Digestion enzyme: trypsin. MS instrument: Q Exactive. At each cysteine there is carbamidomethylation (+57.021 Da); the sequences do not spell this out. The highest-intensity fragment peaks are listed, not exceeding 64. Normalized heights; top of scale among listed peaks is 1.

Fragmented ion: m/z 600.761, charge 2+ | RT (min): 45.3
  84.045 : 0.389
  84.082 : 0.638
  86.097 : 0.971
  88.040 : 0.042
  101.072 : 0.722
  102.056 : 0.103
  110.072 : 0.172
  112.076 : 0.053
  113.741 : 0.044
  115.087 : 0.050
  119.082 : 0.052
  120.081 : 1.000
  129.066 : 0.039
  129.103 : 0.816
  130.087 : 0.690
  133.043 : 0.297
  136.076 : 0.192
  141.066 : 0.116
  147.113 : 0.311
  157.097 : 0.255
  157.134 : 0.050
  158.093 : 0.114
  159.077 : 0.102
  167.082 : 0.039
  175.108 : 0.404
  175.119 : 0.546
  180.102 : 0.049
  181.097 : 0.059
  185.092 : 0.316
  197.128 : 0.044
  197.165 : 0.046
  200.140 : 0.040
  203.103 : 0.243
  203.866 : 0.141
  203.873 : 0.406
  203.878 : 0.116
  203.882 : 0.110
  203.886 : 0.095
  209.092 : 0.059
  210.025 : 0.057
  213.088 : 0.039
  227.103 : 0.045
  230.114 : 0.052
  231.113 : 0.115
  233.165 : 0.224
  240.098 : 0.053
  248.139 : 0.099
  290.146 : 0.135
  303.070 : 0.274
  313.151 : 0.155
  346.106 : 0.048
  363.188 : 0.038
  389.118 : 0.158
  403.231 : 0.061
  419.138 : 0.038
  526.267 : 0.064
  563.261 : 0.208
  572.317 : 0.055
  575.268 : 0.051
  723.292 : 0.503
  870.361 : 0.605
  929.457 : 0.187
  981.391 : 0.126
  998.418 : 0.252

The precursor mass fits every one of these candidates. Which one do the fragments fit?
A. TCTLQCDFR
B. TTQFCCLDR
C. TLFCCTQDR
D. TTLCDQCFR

B; TTQFCCLDR. Matched b and y fragment ions: 1 for A, 8 for B, 2 for C and 3 for D.

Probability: 99%
Fragment matches:
immonium Q-NH3 84.045
immonium L/I 86.097
immonium D 88.040
immonium Q 101.072
immonium F 120.081
immonium C(cam) 133.043
y(1)-NH3 158.093
a(2) 175.108
y(1) 175.119
b(2)-H2O 185.092
b(2) 203.103
internal-TQ 230.114
y(2) 290.146
b(3)-H2O 313.151
y(3) 403.231
y(4) 563.261
y(5) 723.292
y(6) 870.361
y(7)-NH3 981.391
y(7) 998.418